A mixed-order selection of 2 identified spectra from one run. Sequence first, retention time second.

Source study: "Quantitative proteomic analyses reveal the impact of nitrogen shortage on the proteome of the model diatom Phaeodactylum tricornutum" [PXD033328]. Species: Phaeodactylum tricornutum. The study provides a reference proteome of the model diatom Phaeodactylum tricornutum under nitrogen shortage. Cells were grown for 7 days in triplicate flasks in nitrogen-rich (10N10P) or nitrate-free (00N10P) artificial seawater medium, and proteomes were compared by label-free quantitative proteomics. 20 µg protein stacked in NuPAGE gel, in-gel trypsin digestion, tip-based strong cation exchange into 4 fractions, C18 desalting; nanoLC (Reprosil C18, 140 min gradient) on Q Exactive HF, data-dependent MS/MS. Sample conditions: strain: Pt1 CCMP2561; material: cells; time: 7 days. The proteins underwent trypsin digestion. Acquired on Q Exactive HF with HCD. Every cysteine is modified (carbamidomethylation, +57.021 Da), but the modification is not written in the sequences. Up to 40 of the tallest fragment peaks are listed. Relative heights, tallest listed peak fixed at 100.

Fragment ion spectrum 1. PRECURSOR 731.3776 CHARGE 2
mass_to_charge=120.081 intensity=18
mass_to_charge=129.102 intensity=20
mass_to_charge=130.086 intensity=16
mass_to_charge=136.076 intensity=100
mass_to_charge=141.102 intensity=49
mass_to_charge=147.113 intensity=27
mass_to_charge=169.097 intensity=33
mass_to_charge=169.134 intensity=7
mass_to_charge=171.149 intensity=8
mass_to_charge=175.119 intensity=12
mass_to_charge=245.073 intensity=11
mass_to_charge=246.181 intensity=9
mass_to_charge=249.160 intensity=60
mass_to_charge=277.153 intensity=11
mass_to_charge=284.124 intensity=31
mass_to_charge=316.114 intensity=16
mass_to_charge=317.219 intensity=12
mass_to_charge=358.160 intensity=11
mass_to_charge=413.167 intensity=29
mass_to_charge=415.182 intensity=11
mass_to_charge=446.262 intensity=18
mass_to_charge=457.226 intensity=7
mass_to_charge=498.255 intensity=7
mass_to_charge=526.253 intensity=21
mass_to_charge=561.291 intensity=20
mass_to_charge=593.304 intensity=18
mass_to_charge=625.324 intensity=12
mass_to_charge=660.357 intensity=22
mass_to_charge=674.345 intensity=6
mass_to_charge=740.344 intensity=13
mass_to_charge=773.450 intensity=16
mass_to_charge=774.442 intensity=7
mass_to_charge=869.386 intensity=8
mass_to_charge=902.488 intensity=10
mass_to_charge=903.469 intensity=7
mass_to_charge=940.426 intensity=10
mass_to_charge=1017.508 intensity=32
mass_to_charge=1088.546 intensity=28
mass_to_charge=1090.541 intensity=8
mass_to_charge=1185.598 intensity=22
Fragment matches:
m/z 129.102: y1-H2O
m/z 130.086: y1-NH3
m/z 136.076: imm Y
m/z 141.102: int PA-CO
m/z 147.113: y1
m/z 169.097: int PA
m/z 246.181: y2
m/z 249.160: a2
m/z 277.153: b2
m/z 284.124: int PAD
m/z 316.114: int ADE
m/z 317.219: y3
m/z 358.160: int DEL
m/z 413.167: int PADE
m/z 415.182: int VDEA
m/z 446.262: y4
m/z 457.226: int DELV
m/z 526.253: int PADEL
m/z 561.291: y5
m/z 593.304: y11²⁺
m/z 625.324: int PADELV
m/z 660.357: y6
m/z 773.450: y7
m/z 902.488: y8
m/z 1017.508: y9
m/z 1088.546: y10
m/z 1185.598: y11
Candidates, best first:
1. IYPADELVDEAVK | 0.99
Recorded at 71.4 min

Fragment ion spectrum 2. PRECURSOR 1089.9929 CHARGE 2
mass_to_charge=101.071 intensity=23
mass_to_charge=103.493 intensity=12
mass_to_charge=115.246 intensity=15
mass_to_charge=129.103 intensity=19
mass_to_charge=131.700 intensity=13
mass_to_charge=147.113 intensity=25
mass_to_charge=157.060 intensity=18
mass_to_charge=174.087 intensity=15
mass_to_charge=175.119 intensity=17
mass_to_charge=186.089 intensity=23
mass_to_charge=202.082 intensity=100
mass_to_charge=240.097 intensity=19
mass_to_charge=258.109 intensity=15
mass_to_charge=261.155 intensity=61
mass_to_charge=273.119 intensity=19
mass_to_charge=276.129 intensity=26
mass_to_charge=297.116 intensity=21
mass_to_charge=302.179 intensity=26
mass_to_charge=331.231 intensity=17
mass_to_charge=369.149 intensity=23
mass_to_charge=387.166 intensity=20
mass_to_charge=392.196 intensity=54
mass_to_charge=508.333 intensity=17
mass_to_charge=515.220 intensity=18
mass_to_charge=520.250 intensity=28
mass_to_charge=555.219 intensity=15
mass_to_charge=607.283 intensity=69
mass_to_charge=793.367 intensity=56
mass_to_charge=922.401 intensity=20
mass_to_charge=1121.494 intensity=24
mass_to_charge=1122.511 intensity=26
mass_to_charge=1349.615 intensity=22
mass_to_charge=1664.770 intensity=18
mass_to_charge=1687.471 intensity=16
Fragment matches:
m/z 101.071: imm Q
m/z 129.103: y1-H2O
m/z 147.113: y1
m/z 174.087: a2
m/z 186.089: int GQ
m/z 202.082: b2
m/z 240.097: int QE-H2O
m/z 258.109: int QE
m/z 261.155: y2
m/z 273.119: int SGQ
m/z 369.149: b4-H2O
m/z 387.166: b4
m/z 392.196: y3
m/z 515.220: b5
m/z 520.250: y4
m/z 555.219: b6-NH3
m/z 607.283: y5
m/z 793.367: y6
m/z 922.401: y7
m/z 1121.494: y9
m/z 1664.770: y15
Candidates, best first:
1. NSGQQGSTANLAQEWSQMNK | 0.99
Recorded at 59.3 min